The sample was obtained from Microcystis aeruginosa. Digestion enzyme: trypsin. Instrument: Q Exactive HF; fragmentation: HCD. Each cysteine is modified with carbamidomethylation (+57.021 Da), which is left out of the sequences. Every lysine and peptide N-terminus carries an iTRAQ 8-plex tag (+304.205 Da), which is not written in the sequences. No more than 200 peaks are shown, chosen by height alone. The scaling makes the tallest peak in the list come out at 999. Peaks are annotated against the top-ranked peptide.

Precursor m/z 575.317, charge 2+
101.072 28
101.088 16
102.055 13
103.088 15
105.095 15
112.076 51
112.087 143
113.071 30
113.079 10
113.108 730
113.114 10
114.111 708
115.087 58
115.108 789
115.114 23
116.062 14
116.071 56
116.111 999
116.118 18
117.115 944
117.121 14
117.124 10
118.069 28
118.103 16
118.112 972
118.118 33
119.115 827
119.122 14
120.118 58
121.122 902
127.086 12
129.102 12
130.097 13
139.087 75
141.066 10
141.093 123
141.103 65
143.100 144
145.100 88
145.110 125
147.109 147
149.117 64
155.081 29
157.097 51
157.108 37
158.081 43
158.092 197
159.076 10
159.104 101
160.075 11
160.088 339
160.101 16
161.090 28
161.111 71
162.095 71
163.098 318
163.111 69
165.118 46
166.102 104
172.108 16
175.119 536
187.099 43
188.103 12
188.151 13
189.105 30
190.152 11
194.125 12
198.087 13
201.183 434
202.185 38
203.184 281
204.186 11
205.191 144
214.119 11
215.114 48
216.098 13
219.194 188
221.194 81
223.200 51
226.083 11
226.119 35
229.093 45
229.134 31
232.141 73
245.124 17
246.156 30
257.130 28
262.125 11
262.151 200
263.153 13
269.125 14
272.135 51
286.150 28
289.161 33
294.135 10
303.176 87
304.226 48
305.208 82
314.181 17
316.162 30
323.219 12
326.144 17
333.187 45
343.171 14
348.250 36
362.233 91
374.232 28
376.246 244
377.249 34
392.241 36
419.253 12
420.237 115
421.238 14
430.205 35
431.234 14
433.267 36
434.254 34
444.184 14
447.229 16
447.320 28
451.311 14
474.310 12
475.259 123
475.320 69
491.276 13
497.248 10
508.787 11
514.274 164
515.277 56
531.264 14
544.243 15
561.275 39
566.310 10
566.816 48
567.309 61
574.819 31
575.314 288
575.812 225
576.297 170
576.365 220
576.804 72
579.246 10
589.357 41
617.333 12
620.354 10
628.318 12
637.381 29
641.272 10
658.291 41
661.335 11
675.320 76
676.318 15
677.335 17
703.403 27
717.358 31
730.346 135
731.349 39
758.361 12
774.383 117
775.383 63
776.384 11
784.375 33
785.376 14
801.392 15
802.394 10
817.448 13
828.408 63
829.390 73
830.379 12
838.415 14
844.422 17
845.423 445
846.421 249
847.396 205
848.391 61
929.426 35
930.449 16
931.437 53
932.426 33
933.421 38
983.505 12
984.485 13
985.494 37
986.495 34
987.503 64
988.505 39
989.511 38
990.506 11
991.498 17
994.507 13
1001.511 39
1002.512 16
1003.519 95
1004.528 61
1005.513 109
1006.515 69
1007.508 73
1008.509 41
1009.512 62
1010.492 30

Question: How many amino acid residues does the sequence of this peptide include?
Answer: Length: 8 residues.

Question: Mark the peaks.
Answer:
  116.111 tag reporter
  118.112 tag reporter
  117.115 tag reporter
  121.122 tag reporter
  119.115 tag reporter
  115.108 tag reporter
  113.108 tag reporter
  114.111 tag reporter
  175.119 y1+
  575.314 p++
  376.246 b1+
  575.812 p++ iso1
  158.092 y1-NH3+
  112.087 immonium R-NH3
  774.383 y7+
  675.320 y6+
  232.141 y2+
  475.320 b2+
  775.383 y7+ iso1
  120.118 tag reporter
  272.135 y5-H2O++
  215.114 y2-NH3+
  333.187 y3+
  589.357 b3+
  658.291 y6-NH3+
  561.275 y5+
  157.108 y1-H2O+
  348.250 a1+
  430.205 y4-NH3+
  377.249 b1+ iso1
  118.118 tag reporter
  316.162 y3-NH3+
  447.320 a2+
  703.403 b4+
  115.114 tag reporter
  116.118 tag reporter
  118.103 tag reporter
  447.229 y4+
  676.318 y6+ iso1
  544.243 y5-NH3+
  119.122 tag reporter
  117.121 tag reporter
  444.184 NNNT internal
  817.448 b5+
  776.384 y7+ iso2
  113.114 tag reporter
  566.310 p-H2O++

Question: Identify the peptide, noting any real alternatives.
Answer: AVNNNTGR [0.99]